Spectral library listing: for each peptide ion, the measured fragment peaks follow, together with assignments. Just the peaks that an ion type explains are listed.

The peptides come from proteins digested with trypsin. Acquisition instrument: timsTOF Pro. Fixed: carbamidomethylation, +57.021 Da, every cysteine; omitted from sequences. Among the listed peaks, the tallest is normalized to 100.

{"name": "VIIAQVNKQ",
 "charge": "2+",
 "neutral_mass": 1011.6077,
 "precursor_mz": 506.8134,
 "MZ": [397.284, 616.344, 670.353, 687.381, 800.466, 913.555],
 "RelativeIntensity": [1, 54, 2, 100, 71, 9],
 "ion": ["b4", "y5", "y6-NH3", "y6", "y7", "y8"]}
Match confidence: 99%